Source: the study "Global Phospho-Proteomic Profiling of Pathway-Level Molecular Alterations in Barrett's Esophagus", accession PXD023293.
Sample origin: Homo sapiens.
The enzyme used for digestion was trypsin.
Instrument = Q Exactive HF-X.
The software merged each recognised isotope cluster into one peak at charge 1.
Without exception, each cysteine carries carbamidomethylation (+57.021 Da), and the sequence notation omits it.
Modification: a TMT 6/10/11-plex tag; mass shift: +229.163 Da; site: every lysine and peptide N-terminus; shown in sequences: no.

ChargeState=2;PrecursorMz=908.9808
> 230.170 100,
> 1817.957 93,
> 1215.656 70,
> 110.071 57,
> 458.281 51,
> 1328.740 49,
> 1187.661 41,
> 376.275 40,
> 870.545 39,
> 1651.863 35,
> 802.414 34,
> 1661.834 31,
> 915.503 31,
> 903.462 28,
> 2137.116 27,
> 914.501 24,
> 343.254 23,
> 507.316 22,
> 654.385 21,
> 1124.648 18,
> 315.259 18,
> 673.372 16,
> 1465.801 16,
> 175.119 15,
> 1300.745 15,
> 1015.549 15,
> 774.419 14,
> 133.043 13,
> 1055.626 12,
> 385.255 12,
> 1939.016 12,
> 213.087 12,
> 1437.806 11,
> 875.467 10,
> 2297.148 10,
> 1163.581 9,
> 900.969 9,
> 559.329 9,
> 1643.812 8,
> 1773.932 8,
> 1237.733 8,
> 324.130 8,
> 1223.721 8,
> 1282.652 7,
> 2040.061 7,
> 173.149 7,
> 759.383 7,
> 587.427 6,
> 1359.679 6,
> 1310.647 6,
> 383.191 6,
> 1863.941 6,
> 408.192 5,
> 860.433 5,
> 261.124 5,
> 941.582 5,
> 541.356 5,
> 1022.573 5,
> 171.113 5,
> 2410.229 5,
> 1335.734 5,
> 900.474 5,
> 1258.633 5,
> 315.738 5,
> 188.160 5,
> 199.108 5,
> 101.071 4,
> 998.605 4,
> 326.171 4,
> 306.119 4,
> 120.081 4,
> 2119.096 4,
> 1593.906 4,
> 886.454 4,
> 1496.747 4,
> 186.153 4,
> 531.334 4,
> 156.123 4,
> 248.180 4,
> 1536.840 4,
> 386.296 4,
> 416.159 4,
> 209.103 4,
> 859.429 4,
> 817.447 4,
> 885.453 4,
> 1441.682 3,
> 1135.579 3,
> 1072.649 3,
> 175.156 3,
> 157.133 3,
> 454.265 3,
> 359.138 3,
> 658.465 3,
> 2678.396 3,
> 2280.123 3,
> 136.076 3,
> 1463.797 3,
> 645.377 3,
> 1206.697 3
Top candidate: LDTNETPYFMK, probability 99%
Theoretical neutral mass: 1815.9483 Da; Error: -0.7 ppm; Share of listed intensity explained: 37%; Bonds covered: 10 of 10; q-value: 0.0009; Protein match: X-ray repair cross-complementing protein 5 (XRCC5, P13010); Position in protein: 624-634; Measured neutral mass: 1815.947 Da; Order not shown by the fragments: none
Ions assigned: 120.081 = imm(F) | 136.076 = imm(Y) | 230.170 = whole tag | 315.259 = a1 | 343.254 = b1 | 376.275 = y1 | 408.192 = internal-PYF | 458.281 = b2 | 507.316 = y2 | 531.334 = a3 | 559.329 = b3 | 645.377 = a4 | 654.385 = y3 | 673.372 = b4 | 774.419 = a5 | 802.414 = b5 | 817.447 = y4 | 875.467 = a6 | 885.453 = b6-H2O | 900.474 = precursor-NH3 2+ | 900.969 = precursor-NH3 2+ isotope | 903.462 = b6 | 914.501 = y5 | 1015.549 = y6 | 1135.579 = a8 | 1163.581 = b8 | 1258.633 = y8 | 1282.652 = a9 | 1310.647 = b9 | 1359.679 = y9 | 1441.682 = b10